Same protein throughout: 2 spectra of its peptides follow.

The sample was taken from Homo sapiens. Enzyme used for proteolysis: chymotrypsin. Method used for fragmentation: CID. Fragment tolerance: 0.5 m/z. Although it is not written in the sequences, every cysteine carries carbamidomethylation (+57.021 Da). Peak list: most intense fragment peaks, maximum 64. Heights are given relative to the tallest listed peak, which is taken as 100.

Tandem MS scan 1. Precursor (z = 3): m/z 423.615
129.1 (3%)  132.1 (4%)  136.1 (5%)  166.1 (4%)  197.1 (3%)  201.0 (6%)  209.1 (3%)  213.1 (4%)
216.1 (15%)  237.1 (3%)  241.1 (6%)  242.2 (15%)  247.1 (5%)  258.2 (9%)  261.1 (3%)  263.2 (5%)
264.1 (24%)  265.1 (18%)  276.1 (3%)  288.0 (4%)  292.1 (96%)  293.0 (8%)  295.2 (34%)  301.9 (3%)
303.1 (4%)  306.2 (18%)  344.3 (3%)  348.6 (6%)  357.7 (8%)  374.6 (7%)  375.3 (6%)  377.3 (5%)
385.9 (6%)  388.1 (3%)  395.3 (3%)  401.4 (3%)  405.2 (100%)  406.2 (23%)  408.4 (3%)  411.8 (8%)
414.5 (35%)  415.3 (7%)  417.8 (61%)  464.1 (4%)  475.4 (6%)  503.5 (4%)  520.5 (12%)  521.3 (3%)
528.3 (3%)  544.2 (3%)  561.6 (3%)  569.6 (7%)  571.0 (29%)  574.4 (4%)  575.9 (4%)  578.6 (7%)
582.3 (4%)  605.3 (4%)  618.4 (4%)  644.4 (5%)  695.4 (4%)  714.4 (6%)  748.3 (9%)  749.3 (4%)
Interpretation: KTIAPALVSKKL
How sure: secure
Close rivals: -
Labelled peaks:
132.1,y1+
242.2,y2-H2O+
292.1,b6++
414.5,b4+
415.3,b4+ M+1
417.8,precursor-H2O+++
475.4,y4+
520.5,y10++
571.0,y11++
574.4,y5+
582.3,b6+
695.4,b7+

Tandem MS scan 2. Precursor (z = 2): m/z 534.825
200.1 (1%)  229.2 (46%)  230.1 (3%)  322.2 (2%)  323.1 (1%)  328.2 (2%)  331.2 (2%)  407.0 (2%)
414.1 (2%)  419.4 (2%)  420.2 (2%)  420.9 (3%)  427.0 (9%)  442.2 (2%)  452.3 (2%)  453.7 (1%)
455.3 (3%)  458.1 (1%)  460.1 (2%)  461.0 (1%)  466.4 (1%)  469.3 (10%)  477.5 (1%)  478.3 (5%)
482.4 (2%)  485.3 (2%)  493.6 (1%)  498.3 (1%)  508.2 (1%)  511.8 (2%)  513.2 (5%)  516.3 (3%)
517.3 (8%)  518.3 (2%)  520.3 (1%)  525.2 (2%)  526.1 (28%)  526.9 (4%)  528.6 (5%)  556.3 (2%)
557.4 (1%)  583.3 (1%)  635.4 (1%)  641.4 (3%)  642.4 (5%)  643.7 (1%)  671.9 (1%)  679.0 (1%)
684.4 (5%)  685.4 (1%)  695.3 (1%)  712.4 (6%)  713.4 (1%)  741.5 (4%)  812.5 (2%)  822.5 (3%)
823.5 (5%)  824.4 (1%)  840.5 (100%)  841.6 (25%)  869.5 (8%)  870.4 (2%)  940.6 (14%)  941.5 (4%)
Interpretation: KAGAVEKGVPL
How sure: secure
Close rivals: -
Labelled peaks:
229.2,y2+ or a3+
469.3,b10++
526.1,precursor-H2O++
556.3,b6+
642.4,y6+
684.4,b7+
685.4,b7+ M+1
822.5,b9-H2O+
823.5,b9-NH3+
824.4,b9-NH3+ M+1
840.5,b9+
841.6,b9+ M+1
869.5,y9+
870.4,y9+ M+1
940.6,y10+
941.5,y10+ M+1

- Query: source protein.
  Alpha-enolase (ENO1, P06733).

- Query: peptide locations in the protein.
  KTIAPALVSKKL (71-82), KAGAVEKGVPL (120-130).

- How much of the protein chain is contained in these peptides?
  They cover 23 of 434 residues (5%).